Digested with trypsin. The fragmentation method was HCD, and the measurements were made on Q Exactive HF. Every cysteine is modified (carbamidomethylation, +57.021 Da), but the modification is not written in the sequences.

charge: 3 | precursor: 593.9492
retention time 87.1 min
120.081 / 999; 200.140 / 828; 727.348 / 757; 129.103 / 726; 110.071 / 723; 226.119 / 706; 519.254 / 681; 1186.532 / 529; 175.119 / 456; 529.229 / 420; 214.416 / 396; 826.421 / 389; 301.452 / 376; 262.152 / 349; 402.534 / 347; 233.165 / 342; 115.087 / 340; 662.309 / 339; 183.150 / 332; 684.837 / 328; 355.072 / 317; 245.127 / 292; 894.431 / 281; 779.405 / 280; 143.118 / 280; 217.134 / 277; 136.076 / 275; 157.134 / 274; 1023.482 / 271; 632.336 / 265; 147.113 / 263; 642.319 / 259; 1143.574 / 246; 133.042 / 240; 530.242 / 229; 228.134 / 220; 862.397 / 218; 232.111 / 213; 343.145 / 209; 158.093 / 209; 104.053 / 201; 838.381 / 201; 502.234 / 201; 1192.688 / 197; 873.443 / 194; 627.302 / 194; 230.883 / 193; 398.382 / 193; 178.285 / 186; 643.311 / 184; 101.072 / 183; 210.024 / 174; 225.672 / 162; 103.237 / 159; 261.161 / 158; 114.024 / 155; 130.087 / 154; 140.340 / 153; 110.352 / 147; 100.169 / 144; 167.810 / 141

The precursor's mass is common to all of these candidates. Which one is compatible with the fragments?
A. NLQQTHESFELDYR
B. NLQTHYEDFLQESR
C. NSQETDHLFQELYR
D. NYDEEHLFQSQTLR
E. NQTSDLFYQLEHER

B, NLQTHYEDFLQESR. b and y ions with a match: 2 for A, 10 for B, 1 for C, 1 for D and 1 for E.

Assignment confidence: 99%
Labelled peaks: immonium Q 101.072, immonium H 110.071, immonium F 120.081, immonium Y 136.076, y1-NH3+ 158.093, y1+ 175.119, a2+ 200.140, b2+ 228.134, y2-NH3+ 245.127, y2+ 262.152, y4-NH3+ 502.234, y4+ 519.254, y5+ 632.336, y10++ 662.309, y6+ 779.405, y7+ 894.431, y8+ 1023.482, y9+ 1186.532